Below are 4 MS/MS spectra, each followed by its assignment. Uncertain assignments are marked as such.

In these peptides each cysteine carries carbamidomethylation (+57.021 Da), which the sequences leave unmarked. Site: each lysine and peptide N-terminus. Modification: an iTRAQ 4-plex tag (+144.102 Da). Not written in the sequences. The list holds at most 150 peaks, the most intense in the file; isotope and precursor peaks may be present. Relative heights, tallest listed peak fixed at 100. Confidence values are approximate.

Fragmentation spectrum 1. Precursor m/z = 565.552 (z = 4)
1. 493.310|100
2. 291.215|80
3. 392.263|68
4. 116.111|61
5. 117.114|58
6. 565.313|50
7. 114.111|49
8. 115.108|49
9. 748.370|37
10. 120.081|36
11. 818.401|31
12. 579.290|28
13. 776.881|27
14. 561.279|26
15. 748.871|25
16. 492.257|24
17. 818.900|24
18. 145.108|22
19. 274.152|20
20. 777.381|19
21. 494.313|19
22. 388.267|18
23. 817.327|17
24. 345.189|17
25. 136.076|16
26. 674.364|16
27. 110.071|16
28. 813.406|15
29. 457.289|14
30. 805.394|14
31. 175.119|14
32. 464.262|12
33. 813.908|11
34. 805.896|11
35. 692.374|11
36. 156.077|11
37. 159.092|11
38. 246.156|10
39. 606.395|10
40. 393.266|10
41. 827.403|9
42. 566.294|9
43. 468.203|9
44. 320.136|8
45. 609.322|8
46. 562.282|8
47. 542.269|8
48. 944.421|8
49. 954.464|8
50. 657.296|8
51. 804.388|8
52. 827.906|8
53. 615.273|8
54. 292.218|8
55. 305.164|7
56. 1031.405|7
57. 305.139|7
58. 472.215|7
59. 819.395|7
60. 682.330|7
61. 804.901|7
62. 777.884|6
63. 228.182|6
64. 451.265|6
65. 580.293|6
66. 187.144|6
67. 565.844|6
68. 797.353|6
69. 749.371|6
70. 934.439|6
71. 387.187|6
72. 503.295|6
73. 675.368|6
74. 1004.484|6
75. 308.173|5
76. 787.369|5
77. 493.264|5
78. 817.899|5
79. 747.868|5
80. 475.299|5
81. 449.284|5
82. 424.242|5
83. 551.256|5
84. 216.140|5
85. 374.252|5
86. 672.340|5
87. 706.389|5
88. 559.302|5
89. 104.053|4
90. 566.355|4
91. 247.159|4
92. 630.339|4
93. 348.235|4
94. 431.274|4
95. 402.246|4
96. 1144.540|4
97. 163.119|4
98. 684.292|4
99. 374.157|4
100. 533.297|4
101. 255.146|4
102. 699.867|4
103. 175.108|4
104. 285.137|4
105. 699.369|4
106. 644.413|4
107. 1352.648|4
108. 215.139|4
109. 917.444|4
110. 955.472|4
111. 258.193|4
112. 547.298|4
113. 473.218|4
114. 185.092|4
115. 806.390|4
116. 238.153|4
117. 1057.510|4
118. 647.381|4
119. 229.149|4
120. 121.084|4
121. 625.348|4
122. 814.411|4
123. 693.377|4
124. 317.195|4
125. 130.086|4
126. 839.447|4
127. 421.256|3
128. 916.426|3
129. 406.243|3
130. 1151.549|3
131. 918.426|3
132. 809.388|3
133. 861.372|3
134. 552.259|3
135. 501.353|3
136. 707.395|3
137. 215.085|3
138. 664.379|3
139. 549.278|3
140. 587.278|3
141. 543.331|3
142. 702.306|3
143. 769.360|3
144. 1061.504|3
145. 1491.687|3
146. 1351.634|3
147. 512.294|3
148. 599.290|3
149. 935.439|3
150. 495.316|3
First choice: EAFSLFDKDGD[-18.0106]GTITTK (prob. 0.60); EAFSLFDKD[-18.0106]GDGTITTK (prob. 0.25)
Fragment assignments for the leading candidate:
- 291.215: y1
- 392.263: y2
- 493.310: y3
- 606.395: y4
- 274.152: b1
- 345.189: b2
- 492.257: b3
- 579.290: b4
- 692.374: b5
- 839.447: b6
- 954.464: b7
- 699.867: b10(2+)
- 748.370: b11(2+)
- 776.881: b12(2+)
- 827.403: b13(2+)
- 374.252: y2-H2O
- 475.299: y3-H2O
- 238.153: y3-H2O(2+)
- 561.279: b4-H2O
- 674.364: b5-H2O
- 818.401: b13-H2O(2+)
- 246.156: a1
- 317.195: a2
- 464.262: a3
- 664.379: a5
- 187.144: internal TI-CO
- 215.139: internal TI
- 542.269: internal KDGD[-18.0106]
- 120.081: F immonium
- 145.108: whole tag
- 114.111: reporter
- 115.108: reporter
- 116.111: reporter
- 117.114: reporter
- 121.084: F immonium M+1
- 292.218: y1 M+1
- 393.266: y2 M+1
- 493.264: b3 M+1
- 494.313: y3 M+1
- 495.316: y3 M+2
- 562.282: b4-H2O M+1
- 580.293: b4 M+1
- 675.368: b5-H2O M+1
- 693.377: b5 M+1
- 748.871: b11(2+) M+1
- 749.371: b11(2+) M+2
- 777.381: b12(2+) M+1
- 777.884: b12(2+) M+2
- 818.900: b13-H2O(2+) M+1
- 819.395: b13-H2O(2+) M+2
- 827.906: b13(2+) M+1
- 955.472: b7 M+1

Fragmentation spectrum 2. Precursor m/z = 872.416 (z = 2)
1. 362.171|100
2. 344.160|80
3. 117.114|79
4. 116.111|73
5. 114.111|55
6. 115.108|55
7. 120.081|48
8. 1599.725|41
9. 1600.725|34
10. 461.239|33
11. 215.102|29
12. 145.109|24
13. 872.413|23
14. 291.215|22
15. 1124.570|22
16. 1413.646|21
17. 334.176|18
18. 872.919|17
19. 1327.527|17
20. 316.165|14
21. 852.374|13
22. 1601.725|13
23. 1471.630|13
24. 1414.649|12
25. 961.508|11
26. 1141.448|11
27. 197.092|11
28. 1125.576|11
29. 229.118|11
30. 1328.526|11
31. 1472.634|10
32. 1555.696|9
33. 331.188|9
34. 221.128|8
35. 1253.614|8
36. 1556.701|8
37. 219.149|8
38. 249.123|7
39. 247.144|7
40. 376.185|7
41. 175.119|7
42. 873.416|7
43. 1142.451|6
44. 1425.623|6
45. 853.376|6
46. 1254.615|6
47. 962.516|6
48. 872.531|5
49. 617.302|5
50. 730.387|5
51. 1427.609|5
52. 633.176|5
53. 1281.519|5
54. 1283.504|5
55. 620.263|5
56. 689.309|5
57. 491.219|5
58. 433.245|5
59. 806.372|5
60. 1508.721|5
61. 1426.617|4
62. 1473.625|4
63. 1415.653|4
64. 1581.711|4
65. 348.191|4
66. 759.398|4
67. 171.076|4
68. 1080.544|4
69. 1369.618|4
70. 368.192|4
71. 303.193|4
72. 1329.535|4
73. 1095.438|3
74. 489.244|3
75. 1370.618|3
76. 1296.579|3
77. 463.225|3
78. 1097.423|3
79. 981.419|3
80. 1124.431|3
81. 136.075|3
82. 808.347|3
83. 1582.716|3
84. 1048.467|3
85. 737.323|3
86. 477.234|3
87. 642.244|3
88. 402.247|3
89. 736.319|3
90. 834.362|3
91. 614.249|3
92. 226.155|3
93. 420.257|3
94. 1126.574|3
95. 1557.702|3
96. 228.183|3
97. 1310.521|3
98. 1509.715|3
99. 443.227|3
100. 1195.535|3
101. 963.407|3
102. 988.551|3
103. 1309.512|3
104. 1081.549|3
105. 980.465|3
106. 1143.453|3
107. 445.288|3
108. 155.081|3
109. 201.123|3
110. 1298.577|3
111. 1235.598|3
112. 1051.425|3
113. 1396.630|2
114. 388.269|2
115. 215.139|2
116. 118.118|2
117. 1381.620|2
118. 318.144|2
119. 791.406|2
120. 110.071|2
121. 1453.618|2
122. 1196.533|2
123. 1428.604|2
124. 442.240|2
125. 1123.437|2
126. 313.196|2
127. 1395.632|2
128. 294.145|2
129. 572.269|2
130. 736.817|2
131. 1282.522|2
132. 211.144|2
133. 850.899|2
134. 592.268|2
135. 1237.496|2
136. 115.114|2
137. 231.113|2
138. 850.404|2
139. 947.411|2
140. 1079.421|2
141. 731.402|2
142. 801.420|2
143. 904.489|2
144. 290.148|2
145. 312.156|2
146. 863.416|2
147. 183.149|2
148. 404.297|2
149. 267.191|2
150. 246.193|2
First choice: WCEYGLTFTEK + a sodium ion in place of a proton (+21.982 Da) (site open) (prob. 0.90)
Fragment assignments:
- 291.215: y1
- 442.240: y2
- 791.406: y5
- 904.489: y6
- 961.508: y7
- 1124.570: y8
- 1253.614: y9
- 1413.646: y10
- 331.188: b1
- 491.219: b2
- 620.263: b3
- 1453.618: b10
- 1235.598: y9-H2O
- 1395.632: y10-H2O
- 1396.630: y10-NH3
- 303.193: a1
- 463.225: a2
- 592.268: a3
- 1425.623: a10
- 863.416: prec-H2O(2+)
- 872.413: prec(2+)
- 334.176: internal YGL
- 120.081: F immonium
- 136.075: Y immonium
- 145.109: whole tag
- 114.111: reporter
- 115.108: reporter
- 115.114: reporter
- 116.111: reporter
- 117.114: reporter
- 118.118: reporter M+1
- 872.919: prec(2+) M+1
- 873.416: prec(2+) M+2
- 962.516: y7 M+1
- 1125.576: y8 M+1
- 1126.574: y8 M+2
- 1254.615: y9 M+1
- 1414.649: y10 M+1
- 1415.653: y10 M+2
- 1426.617: a10 M+1
- 1427.609: a10 M+2
- 1428.604: a10 M+3

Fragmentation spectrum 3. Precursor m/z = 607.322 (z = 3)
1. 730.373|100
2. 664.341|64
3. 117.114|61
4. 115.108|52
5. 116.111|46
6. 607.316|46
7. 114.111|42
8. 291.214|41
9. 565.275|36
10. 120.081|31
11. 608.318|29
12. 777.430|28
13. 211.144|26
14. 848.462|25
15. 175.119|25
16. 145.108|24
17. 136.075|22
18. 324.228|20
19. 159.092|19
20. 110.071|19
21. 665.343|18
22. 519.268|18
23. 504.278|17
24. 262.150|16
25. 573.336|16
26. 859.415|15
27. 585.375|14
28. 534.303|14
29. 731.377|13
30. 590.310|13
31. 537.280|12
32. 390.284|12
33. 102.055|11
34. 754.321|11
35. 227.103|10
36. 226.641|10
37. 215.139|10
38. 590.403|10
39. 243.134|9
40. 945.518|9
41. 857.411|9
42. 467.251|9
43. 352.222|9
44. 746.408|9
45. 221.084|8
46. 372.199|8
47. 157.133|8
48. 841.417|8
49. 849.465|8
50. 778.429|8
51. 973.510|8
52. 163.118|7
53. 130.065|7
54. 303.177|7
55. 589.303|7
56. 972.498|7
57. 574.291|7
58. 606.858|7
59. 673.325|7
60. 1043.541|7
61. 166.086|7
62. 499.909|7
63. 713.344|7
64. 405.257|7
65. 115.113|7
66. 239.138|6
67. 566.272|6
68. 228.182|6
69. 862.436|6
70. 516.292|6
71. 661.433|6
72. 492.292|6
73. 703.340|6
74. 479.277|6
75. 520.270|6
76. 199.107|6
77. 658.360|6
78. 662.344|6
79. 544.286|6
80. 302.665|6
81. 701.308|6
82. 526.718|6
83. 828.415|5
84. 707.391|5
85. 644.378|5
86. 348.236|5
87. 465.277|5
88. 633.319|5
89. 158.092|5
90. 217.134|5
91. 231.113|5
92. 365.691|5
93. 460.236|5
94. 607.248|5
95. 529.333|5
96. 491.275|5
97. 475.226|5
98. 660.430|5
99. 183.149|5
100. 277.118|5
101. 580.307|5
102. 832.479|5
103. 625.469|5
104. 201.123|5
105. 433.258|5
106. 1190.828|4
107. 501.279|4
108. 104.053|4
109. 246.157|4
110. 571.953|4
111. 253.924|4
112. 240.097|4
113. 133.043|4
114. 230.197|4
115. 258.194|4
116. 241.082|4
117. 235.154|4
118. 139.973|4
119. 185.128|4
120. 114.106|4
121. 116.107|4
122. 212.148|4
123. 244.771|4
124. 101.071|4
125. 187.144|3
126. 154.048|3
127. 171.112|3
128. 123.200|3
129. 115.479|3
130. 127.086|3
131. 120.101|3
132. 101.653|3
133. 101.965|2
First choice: ASS[+27.9949]FVLALEPELESR (prob. 0.45); AS[+27.9949]SFVLALEPELESR (prob. 0.05)
Fragment assignments for the leading candidate:
- 175.119: y1
- 262.150: y2
- 504.278: y4
- 633.319: y5
- 730.373: y6
- 365.691: y6(2+)
- 859.415: y7
- 972.498: y8
- 1043.541: y9
- 303.177: b2
- 565.275: b4
- 664.341: b5
- 777.430: b6
- 848.462: b7
- 158.092: y1-NH3
- 713.344: y6-NH3
- 537.280: a4
- 102.055: E immonium
- 120.081: F immonium
- 145.108: whole tag
- 114.106: reporter
- 114.111: reporter
- 115.108: reporter
- 115.113: reporter
- 116.107: reporter
- 116.111: reporter
- 117.114: reporter
- 665.343: b5 M+1
- 731.377: y6 M+1
- 778.429: b6 M+1
- 849.465: b7 M+1
- 973.510: y8 M+1

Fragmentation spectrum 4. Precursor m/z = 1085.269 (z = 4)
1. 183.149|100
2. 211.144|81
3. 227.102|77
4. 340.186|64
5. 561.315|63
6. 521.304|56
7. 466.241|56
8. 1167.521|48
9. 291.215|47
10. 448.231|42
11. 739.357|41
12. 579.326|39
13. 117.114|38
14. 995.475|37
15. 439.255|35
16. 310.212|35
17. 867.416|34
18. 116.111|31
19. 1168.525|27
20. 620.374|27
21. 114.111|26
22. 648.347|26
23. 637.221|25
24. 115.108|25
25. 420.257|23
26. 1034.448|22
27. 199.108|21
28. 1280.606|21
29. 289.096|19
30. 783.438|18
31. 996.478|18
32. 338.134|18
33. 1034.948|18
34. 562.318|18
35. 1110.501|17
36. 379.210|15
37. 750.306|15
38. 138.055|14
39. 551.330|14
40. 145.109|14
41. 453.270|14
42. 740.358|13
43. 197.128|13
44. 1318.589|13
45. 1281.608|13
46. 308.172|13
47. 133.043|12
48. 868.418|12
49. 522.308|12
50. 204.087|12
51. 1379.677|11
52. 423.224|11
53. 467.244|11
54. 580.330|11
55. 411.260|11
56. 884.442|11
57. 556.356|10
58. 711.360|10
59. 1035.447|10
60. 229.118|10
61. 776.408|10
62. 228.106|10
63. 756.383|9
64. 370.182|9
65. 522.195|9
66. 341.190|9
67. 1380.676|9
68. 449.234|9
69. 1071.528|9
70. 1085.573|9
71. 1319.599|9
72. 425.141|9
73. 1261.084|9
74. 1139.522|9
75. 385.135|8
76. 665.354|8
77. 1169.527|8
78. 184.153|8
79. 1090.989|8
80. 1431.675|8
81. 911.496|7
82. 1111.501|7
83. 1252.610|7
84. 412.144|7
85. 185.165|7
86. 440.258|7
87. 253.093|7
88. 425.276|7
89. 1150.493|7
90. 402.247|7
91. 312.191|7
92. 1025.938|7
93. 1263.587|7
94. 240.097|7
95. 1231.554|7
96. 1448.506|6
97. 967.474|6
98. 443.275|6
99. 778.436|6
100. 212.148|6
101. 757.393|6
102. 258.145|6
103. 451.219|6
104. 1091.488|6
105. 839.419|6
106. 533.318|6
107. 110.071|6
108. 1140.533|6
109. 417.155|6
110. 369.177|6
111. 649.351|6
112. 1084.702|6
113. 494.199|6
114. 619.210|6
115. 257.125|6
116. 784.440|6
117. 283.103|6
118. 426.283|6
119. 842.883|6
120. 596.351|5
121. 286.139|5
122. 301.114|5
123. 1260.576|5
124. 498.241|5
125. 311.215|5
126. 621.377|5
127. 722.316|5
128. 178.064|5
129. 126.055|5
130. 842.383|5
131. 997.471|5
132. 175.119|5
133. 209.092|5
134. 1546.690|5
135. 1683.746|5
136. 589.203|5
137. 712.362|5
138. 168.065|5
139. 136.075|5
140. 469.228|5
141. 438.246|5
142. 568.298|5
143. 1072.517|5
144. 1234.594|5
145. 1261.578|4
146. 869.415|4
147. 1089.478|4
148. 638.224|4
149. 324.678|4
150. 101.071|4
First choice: YASICQQN[+0.9840]GIVPIVEPEILPDGDHDLSCCQYVTEK picked at isotope +1 (prob. 0.90)
Mods: deamidation on N8 | Elemental formula: C182[13C]6H294N46[15N]2O63S3 | Share of listed intensity explained: 84% | Order not shown by the fragments: P12-E15, P16-I18, P20-D23
Fragment assignments:
- 291.215: y1
- 420.257: y2
- 521.304: y3
- 620.374: y4
- 783.438: y5
- 911.496: y6
- 1071.528: y7
- 1231.554: y8
- 1318.589: y9
- 1431.675: y10
- 1546.690: y11
- 1683.746: y12
- 842.383: y12(2+)
- 1034.448: y16(2+)
- 1090.989: y17(2+)
- 1260.576: y20(2+)
- 308.172: b1
- 379.210: b2
- 466.241: b3
- 579.326: b4
- 739.357: b5
- 867.416: b6
- 995.475: b7
- 1110.501: b8
- 1167.521: b9
- 1280.606: b10
- 1379.677: b11
- 402.247: y2-H2O
- 1025.938: y16-NH3(2+)
- 448.231: b3-H2O
- 561.315: b4-H2O
- 1150.493: b9-NH3
- 1263.587: b10-NH3
- 438.246: a3
- 551.330: a4
- 711.360: a5
- 839.419: a6
- 967.474: a7
- 1139.522: a9
- 1252.610: a10
- 183.149: internal PI-CO
- 197.128: internal VP
- 199.108: internal EP-CO
- 209.092: internal EP-H2O
- 211.144: internal PI
- 227.102: internal EP
- 229.118: internal VE
- 253.093: internal DH
- 257.125: internal QQ
- 286.139: internal N[+0.9840]GI
- 289.096: internal CQ
- 301.114: internal QN[+0.9840]G
- 310.212: internal IVP
- 340.186: internal PEI
- 385.135: internal PDGD
- 417.155: internal CQQ
- 425.141: internal DGDH
- 439.255: internal PIVE
- 453.270: internal PEIL
- 469.228: internal EPEI
- 522.195: internal PDGDH
- 637.221: internal PDGDHD
- 665.354: internal PIVEPE
- 101.071: Q immonium
- 110.071: H immonium
- 133.043: C(cam) immonium
- 136.075: Y immonium
- 145.109: whole tag
- 114.111: reporter
- 115.108: reporter
- 116.111: reporter
- 117.114: reporter
- 184.153: internal PI-CO M+1
- 212.148: internal PI M+1
- 228.106: internal EP M+1
- 311.215: internal IVP M+1
- 341.190: internal PEI M+1
- 440.258: internal PIVE M+1
- 449.234: b3-H2O M+1
- 467.244: b3 M+1
- 522.308: y3 M+1
- 562.318: b4-H2O M+1
- 580.330: b4 M+1
- 621.377: y4 M+1
- 638.224: internal PDGDHD M+1
- 712.362: a5 M+1
- 740.358: b5 M+1
- 784.440: y5 M+1
- 842.883: y12(2+) M+1
- 868.418: b6 M+1
- 869.415: b6 M+2
- 996.478: b7 M+1
- 1034.948: y16(2+) M+1
- 1035.447: y16(2+) M+2
- 1091.488: y17(2+) M+1
- 1111.501: b8 M+1
- 1140.533: a9 M+1
- 1168.525: b9 M+1
- 1169.527: b9 M+2
- 1261.084: y20(2+) M+1
- 1261.578: y20(2+) M+2
- 1281.608: b10 M+1
- 1319.599: y9 M+1
- 1380.676: b11 M+1

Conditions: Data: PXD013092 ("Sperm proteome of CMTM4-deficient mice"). Organism(s): Mus musculus. Conditions of this sample: material: sperm; itraq mix: Cmtm4 knockout and wild type. Digestion enzyme: trypsin. Mass spectrometer used: Q Exactive.